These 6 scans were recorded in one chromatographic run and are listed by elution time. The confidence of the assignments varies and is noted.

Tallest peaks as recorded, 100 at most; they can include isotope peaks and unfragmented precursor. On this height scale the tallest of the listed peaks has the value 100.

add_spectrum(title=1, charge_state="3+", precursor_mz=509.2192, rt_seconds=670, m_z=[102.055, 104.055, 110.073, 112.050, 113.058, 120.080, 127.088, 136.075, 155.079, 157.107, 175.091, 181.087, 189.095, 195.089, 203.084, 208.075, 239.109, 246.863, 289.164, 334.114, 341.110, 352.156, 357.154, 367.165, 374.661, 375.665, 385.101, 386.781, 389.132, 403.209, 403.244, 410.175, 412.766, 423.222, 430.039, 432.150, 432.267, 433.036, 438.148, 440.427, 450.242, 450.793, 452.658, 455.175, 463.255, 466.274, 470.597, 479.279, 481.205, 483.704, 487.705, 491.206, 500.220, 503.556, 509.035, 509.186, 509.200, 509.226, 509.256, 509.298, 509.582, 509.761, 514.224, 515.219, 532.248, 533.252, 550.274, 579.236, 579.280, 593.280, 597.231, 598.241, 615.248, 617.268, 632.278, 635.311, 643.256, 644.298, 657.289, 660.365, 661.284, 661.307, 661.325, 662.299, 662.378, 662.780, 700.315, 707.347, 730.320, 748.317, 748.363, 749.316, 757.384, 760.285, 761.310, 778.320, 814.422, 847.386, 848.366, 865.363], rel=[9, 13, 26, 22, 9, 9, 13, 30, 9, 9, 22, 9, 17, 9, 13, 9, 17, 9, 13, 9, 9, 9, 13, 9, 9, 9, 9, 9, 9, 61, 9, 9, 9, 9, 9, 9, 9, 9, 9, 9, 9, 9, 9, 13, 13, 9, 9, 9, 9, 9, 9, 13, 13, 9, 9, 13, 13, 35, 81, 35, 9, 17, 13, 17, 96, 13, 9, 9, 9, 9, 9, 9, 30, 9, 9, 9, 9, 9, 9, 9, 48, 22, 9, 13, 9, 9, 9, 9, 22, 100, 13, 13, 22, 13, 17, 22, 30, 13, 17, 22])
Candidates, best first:
1) AMTHSSYSEENNR (90%)
Theoretical neutral mass: 1524.6263 Da
Marked peaks: 102.055: imm(E), 104.055: imm(M), 110.073: imm(H), 136.075: imm(Y), 157.107: y1-H2O, 175.091: a2, 203.084: b2, 289.164: y2, 374.661: y6++, 403.209: y3, 491.206: y8-NH3++, 509.186: YSEE internal, 515.219: y4-NH3, 532.248: y4, 533.252: y4 M+1, 615.248: b6, 661.284: y5, 730.320: y6-H2O, 748.317: y6, 749.316: y6 M+1, 778.320: b7, 865.363: b8

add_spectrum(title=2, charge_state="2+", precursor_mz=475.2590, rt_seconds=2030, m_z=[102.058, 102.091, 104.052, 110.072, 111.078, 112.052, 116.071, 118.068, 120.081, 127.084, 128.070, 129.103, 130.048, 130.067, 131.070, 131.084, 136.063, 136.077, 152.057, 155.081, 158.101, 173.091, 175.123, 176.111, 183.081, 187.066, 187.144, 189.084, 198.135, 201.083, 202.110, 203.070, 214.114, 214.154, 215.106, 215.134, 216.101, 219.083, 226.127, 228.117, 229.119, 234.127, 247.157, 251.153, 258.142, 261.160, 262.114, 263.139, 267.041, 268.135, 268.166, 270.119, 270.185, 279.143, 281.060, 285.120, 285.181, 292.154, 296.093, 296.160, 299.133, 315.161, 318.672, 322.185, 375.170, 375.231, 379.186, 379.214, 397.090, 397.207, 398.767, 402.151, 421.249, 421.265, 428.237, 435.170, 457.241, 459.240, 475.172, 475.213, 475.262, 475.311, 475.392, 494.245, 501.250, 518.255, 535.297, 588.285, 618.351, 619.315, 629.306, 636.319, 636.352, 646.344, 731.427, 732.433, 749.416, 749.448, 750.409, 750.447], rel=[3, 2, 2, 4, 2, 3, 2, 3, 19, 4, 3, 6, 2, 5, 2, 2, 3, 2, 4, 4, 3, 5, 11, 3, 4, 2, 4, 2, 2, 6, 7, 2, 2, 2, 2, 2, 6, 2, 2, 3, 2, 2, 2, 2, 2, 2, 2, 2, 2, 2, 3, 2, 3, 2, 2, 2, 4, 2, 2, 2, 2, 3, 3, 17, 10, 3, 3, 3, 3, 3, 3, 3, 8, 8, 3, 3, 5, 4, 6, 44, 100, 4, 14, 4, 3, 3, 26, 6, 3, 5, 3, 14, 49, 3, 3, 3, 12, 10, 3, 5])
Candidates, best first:
1) EALTNVFR (40%)
Marked peaks: 120.081: imm(F), 173.091: a2, 201.083: b2, 296.160: b3-H2O, 315.161: TNV internal, 318.672: y5++, 322.185: y2, 397.207: b4-H2O, 421.249: y3, 535.297: y4, 619.315: y5-NH3, 636.352: y5, 731.427: y6-H2O, 749.416: y6

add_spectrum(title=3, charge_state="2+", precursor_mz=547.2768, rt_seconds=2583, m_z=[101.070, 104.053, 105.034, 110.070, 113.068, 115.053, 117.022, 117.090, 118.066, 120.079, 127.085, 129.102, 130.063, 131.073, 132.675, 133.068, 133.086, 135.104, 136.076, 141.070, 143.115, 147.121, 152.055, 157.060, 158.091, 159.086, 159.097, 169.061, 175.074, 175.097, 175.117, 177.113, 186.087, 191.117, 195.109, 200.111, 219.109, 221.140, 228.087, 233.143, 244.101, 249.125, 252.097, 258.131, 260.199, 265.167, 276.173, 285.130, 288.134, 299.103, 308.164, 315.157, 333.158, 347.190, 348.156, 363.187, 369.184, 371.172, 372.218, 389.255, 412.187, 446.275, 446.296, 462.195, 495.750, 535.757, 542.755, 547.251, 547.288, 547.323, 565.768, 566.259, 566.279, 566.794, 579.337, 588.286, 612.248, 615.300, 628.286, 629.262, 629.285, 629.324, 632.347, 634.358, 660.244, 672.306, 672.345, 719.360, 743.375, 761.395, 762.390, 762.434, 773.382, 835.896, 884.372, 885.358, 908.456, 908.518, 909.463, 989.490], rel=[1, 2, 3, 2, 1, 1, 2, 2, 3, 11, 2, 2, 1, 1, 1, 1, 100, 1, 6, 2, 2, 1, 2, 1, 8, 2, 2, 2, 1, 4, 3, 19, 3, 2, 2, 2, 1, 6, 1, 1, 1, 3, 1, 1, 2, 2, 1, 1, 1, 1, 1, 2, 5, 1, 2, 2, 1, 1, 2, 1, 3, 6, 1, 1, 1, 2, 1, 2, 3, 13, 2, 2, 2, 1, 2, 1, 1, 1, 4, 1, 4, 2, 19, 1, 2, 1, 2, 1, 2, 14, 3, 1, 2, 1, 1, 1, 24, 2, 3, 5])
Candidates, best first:
1) NAFEWGLTR (85%)
Theoretical neutral mass: 1092.5352 Da
Marked peaks: 120.079: imm(F), 158.091: a2, 159.097: a2 M+1, 169.061: b2-NH3, 175.117: y1, 186.087: b2, 308.164: y5-NH3++, 333.158: b3, 348.156: AFE internal, 372.218: y3-NH3, 389.255: y3, 446.275: y4, 462.195: b4, 632.347: y5, 743.375: y6-H2O, 761.395: y6, 908.456: y7, 909.463: y7 M+1

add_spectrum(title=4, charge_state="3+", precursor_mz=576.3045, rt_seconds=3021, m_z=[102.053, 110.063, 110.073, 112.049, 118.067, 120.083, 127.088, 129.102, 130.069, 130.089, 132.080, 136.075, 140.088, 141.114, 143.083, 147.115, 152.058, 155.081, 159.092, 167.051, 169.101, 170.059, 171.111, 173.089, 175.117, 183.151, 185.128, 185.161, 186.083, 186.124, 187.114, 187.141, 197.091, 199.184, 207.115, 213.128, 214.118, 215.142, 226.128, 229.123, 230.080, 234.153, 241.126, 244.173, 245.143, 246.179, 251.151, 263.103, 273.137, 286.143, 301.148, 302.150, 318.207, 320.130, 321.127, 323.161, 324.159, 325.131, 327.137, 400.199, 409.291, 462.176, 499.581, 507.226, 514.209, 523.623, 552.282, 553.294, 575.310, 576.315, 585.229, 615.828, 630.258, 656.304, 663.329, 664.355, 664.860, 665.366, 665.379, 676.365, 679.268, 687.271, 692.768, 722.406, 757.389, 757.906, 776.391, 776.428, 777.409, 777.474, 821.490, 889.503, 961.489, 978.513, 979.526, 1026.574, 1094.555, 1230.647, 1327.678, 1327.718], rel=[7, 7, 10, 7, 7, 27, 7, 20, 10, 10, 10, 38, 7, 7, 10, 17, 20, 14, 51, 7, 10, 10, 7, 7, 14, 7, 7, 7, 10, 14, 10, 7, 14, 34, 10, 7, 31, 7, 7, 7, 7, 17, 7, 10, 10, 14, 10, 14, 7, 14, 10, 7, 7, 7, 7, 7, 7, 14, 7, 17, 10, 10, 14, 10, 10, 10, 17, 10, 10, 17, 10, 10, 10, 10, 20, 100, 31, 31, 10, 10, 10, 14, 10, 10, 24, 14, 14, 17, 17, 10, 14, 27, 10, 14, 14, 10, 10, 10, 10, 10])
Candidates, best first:
1) VNWPGFHLIGVSDASK (95%)
Theoretical neutral mass: 1725.8839 Da
Marked peaks: 110.073: imm(H), 120.083: imm(F), 129.102: y1-H2O, 130.089: y1-NH3, 147.115: y1, 159.092: imm(W), 186.124: a2, 197.091: b2-NH3, 214.118: b2, 302.150: PGF internal, 323.161: y7-H2O++, 400.199: b3, 615.828: y12++, 663.329: y7, 664.355: y13++, 664.860: y13++ M+1, 665.366: y13++ M+2, 665.379: PGFHLI internal, 757.389: y14++, 776.428: y8, 889.503: y9, 1026.574: y10, 1230.647: y12, 1327.718: y13

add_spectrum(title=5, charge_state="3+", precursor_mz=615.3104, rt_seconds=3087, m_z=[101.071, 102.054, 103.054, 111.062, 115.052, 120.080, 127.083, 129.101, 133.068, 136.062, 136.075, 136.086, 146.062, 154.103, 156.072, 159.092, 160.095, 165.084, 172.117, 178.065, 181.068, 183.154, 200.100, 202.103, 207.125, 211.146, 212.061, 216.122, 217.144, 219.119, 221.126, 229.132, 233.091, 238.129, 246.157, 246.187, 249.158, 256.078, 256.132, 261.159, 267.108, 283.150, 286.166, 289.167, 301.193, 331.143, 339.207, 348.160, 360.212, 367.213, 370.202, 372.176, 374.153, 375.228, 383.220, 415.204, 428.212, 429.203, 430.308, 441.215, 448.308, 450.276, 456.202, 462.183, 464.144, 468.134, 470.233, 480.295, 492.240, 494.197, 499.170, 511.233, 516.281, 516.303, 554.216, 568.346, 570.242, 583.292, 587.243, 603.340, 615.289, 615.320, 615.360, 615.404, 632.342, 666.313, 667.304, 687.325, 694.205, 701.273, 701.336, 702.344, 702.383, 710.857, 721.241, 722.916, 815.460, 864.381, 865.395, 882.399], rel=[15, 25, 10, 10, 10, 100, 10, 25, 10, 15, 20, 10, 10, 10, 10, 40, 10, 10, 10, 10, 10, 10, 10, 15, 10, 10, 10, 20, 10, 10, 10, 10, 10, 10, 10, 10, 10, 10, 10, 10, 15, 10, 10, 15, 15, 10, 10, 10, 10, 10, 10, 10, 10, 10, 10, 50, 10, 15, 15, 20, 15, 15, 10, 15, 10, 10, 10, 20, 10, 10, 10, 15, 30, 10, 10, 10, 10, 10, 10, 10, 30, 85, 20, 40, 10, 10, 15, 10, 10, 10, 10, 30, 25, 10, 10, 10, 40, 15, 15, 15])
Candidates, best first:
1) HETADINTFLWGVANR (55%)
Marked peaks: 102.054: imm(E), 120.080: imm(F), 159.092: imm(W), 160.095: imm(W) M+1, 267.108: b2, 289.167: y2, 516.281: y5, 554.216: b5, 667.304: b6, 815.460: y7, 864.381: b8-H2O, 882.399: b8

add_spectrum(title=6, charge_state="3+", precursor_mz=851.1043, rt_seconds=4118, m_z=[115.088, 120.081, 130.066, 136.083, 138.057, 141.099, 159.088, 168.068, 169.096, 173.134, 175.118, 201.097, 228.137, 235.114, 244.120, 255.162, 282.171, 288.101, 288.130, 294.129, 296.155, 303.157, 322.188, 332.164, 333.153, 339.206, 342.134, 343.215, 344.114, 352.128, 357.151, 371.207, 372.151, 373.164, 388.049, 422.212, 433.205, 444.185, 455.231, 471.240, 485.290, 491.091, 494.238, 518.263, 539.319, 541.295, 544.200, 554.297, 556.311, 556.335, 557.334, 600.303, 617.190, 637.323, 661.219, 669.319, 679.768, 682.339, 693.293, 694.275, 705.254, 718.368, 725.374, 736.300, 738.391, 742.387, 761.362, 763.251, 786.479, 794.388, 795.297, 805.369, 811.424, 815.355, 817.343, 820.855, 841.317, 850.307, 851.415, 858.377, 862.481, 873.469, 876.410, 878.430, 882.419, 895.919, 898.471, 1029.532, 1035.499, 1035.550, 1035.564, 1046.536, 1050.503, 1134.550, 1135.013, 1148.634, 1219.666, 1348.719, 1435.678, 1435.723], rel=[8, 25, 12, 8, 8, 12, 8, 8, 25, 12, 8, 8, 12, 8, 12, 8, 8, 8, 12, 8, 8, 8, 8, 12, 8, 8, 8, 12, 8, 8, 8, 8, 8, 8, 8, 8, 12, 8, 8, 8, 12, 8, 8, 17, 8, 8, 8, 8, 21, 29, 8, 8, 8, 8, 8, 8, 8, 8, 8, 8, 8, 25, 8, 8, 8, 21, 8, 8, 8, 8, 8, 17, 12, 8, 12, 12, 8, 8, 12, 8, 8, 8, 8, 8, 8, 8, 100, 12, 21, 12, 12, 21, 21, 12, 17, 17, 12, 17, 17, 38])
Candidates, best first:
1) LGIPAYEWWSEALHGVADAGPGVR (99%)
Theoretical neutral mass: 2550.2656 Da
Marked peaks: 175.118: y1, 228.137: GVA internal, 322.188: ALH internal, 332.164: PAY internal, 339.206: GIPA internal, 485.290: y5, 518.263: y11++, 556.311: y6, 718.368: y15++, 725.374: y8-NH3, 742.387: y8, 811.424: y16++, 895.919: y17-NH3++, 898.471: y10, 1035.550: y11, 1050.503: y19++, 1134.550: y21++, 1148.634: y12, 1219.666: y13, 1348.719: y14, 1435.723: y15

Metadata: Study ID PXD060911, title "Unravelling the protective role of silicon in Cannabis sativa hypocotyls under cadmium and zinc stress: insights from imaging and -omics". The sample originates from Cannabis sativa. Conditions of this sample: material: hypocotyl; treatment: control. enzyme=trypsin. Precursors were fragmented using CID; instrument: TripleTOF 6600.